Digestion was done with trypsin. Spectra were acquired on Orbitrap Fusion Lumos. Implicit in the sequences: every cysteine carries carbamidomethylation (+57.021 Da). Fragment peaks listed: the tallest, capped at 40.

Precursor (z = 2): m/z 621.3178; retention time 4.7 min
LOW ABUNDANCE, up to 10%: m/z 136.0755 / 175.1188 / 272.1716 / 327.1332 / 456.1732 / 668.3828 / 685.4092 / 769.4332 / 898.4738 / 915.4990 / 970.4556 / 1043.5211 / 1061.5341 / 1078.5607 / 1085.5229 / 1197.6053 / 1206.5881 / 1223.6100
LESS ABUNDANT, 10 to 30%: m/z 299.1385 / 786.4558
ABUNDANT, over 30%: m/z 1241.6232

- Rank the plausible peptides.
  YYETGSIRPR, probability 99%

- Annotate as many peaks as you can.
  136.0755 imm Y, 175.1188 y1, 272.1716 y2, 299.1385 a2, 327.1332 b2, 456.1732 b3, 668.3828 y6-NH3, 685.4092 y6, 769.4332 y7-NH3, 786.4558 y7, 898.4738 y8-NH3, 915.4990 y8, 970.4556 b8, 1061.5341 y9-NH3, 1078.5607 y9, 1241.6232 prec